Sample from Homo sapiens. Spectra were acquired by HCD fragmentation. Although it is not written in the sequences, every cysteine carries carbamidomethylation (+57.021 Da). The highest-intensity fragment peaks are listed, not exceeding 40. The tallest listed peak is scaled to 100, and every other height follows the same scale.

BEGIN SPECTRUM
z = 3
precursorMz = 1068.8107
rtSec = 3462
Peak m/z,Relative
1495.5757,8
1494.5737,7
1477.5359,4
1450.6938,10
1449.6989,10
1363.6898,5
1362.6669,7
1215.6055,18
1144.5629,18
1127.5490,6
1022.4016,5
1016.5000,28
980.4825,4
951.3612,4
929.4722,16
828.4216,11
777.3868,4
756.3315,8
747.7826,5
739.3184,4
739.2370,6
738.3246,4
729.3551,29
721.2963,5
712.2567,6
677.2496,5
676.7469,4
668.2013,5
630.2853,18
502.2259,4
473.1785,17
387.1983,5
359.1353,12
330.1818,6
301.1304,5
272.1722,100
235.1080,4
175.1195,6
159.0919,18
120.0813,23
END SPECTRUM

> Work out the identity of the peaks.
m/z 175.1195: y1
m/z 272.1722: y2
m/z 387.1983: y3
m/z 502.2259: y4
m/z 630.2853: y5
m/z 729.3551: y6
m/z 828.4216: y7
m/z 929.4722: y8
m/z 1016.5000: y9
m/z 1144.5629: y10
m/z 1215.6055: y11
m/z 1362.6669: y12
m/z 1449.6989: y13
m/z 235.1080: internal SF
m/z 301.1304: internal WN
m/z 120.0813: imm(F)
m/z 159.0919: imm(W)
m/z 1450.6938: y13 13C

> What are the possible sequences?
GWNPSVCMNFCAAFLSFAQSTVVQDDPR (very likely, 90%)

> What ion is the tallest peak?
Assignment for m/z 272.1722: y2, i.e. the last 2 residues (PR), charge 1+.

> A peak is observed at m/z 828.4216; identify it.
That's y7 at m/z 828.4216, in other words the last 7 residues (VVQDDPR), charge 1+.